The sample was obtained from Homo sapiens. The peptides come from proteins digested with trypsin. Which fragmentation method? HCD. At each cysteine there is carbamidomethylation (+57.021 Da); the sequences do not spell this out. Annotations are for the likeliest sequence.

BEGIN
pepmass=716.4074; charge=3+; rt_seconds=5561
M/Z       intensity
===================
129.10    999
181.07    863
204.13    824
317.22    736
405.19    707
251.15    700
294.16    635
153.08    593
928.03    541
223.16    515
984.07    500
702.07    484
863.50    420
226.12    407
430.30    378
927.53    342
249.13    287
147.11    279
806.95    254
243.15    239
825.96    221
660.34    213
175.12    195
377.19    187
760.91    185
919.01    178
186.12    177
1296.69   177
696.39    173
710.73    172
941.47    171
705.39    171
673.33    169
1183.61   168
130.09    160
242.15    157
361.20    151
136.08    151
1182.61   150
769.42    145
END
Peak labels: 129.10 [y1-18], 130.09 [y1-17], 147.11 [y1], 153.08 [a1], 181.07 [b1], 186.12 [y2-18], 204.13 [y2], 242.15 [internal-LQ], 243.15 [internal-NK], 294.16 [b2], 317.22 [y3], 405.19 [b3-17], 430.30 [y4], 673.33 [b11-17^2], 710.73 [p-17^3], 806.95 [y14^2], 863.50 [y15^2], 919.01 [y16-17^2], 927.53 [y16^2], 928.03 [y16^2+i], 984.07 [y17^2]
Best hit: [Carbamyl]-HLQLAIRNDEELNKLLGK
Probability correct: 0.90
Other candidates: none found
Modified residues: carbamylation on the N-terminus
Molecular formula: C93H159N29O29
Theoretical neutral mass: 2146.1859 Da
Backbone bonds with an ion: 8 of 17
Residues the ladder does not order: A5-K14